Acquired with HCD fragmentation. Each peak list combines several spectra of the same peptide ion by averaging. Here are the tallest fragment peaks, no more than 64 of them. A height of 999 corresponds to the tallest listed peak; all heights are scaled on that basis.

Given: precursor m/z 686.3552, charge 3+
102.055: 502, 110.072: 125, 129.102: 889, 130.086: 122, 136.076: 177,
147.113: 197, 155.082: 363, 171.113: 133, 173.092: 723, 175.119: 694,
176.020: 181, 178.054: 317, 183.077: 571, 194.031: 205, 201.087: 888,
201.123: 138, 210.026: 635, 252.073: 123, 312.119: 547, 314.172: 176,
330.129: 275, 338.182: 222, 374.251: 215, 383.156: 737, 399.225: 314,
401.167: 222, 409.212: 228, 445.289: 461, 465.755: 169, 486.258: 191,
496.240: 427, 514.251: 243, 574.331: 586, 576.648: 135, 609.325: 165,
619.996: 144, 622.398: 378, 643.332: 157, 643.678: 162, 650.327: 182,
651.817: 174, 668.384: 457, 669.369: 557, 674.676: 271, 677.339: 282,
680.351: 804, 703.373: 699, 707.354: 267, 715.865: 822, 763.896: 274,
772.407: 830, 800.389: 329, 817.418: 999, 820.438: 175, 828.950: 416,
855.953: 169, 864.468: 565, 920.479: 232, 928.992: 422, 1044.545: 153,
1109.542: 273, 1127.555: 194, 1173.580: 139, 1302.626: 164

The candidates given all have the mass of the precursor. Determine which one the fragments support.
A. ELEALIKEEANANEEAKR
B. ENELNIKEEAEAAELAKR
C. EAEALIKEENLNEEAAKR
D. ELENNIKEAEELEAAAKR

C fits best.

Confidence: 0.99
Explained peaks:
ion	m/z
y1	175.12
y3	374.25
y4	445.29
y5	574.33
y6	703.37
y7	817.42
y7++	409.21
y8++	465.76
y9	1044.55
y10	1173.58
y11	1302.63
y11++	651.82
y12++	715.87
y13++	772.41
y14++	828.95
y15++	864.47
y15+++	576.65
y16++	928.99
y17+++	643.33
b2	201.09
b3	330.13
b4	401.17
b5	514.25
b10	1127.56
y7-NH3	800.39
y12-NH3++	707.35
y13-NH3++	763.90
y14-NH3++	820.44
y15-NH3++	855.95
y16-NH3++	920.48
b2-H2O	183.08
b3-H2O	312.12
b4-H2O	383.16
b5-H2O	496.24
b6-H2O	609.33
b10-H2O	1109.54
a1	102.06
a2	173.09
a5	486.26
precursor-H2O+++	680.35
internal-EAL	314.17